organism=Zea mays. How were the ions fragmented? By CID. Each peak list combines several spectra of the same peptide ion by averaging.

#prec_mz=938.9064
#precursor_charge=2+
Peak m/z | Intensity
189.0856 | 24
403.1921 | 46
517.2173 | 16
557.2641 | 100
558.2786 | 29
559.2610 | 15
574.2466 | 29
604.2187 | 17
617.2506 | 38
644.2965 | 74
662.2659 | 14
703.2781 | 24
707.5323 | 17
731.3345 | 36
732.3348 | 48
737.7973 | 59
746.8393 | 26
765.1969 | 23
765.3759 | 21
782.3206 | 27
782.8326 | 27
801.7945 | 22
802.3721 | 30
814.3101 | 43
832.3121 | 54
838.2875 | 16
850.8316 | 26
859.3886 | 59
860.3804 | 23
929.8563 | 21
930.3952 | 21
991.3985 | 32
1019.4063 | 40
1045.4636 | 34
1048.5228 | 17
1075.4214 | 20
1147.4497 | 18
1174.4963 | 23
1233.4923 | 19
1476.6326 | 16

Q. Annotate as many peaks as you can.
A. y_7 557.2641 | y_8 +S 644.2965 | y_9 +S 731.3345 | y_10 +A 802.3721 | y_11 +G 859.3886 | y_12 +W 1045.4636 | y_13 +E 1174.4963 | y_17^2+ 737.7973 | b_4 403.1921 | b_6 +GG 517.2173 | b_7 +G 574.2466 | b_8 +E 703.2781 | b_9 +E 832.3121 | b_11 +WG 1075.4214 | b_13 +AS 1233.4923 | b_9-H2O 814.3101 | a_2 189.0856 | parent-H2O^2+ 929.8563 | parent-NH3^2+ 930.3952 | y_11 isotope 860.3804

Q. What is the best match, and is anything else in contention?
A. SEVSGGGEEWGASSPGGGGGR (confidence 99%)

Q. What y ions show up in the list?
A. y7, y8, y9, y10, y11, y12, y13 and y17.